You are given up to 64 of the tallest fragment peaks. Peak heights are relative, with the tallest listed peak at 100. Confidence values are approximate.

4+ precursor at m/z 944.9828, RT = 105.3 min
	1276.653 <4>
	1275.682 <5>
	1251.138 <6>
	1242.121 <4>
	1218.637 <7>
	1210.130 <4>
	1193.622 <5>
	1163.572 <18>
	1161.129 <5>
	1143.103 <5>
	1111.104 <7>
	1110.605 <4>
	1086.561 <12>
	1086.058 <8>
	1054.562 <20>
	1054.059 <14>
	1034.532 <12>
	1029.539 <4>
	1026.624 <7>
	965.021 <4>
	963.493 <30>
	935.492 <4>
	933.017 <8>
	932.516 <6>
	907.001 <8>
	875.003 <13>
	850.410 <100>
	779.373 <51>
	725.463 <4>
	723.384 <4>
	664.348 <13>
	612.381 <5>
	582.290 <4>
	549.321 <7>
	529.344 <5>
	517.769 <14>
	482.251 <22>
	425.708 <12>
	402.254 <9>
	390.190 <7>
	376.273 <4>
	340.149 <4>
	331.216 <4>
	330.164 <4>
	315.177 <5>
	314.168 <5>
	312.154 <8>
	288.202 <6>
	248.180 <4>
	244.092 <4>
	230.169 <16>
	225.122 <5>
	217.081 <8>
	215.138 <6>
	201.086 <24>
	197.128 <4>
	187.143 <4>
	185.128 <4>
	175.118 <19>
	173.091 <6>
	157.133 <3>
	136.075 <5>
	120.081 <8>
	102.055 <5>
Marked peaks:
ion	m/z
y1	175.118
y2	288.202
y4	529.344
y13^2+	907.001
y16^2+	1086.058
b1	331.216
b2	402.254
b3	549.321
b4	664.348
b5	779.373
b6	850.410
b7	963.493
b8	1034.532
b9	1163.572
b10	1276.653
y5-CH4SO	612.381
y6-CH4SO	725.463
y9-CH4SO	1026.624
y13-CH4SO^2+	875.003
y16-CH4SO^2+	1054.059
y19-NH3^2+	1242.121
int. AI-CO	157.133
int. AE-CO	173.091
int. AI	185.128
int. TL-CO	187.143
int. TL-H2O	197.128
int. AE	201.086
int. TL	215.138
int. DT	217.081
int. NE	244.092
int. LDT-H2O	312.154
int. IAE	314.168
int. LDT	330.164
int. DSYK(+229.16)	723.384
imm. E	102.055
imm. F	120.081
imm. Y	136.075
tag ion	230.169
y16-CH4SO^2+ isotope	1054.562
y16^2+ isotope	1086.561
Hits:
1. (+229.16)-TAFDDAIAELDTLNEDSYK(+229.16)DSTLIM(+15.99)QLLR with an M+1 precursor | probable, 90%
Modified residues: a TMT 6/10/11-plex tag on the N-terminus, a TMT 6/10/11-plex tag on K19 and oxidation on M25 | Molecular formula: C159[13C]8H269N37[15N]2O57S | Monoisotopic mass: 3774.9279 Da | Share of listed intensity explained: 76% | Bonds covered: 15 of 28

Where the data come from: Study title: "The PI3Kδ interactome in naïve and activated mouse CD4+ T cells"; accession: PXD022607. This one is from Mus musculus. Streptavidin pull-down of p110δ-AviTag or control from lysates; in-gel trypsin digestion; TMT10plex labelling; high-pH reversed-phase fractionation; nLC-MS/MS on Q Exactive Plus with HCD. Recorded for this sample: material: CD4+ T cell blasts; extract: streptavidin affinity purification; mixed: p110δ-AviTag vs control pull-down, unstimulated vs TCR-stimulated. Proteolytic enzyme: trypsin. Spectra were recorded on Q Exactive Plus using HCD fragmentation.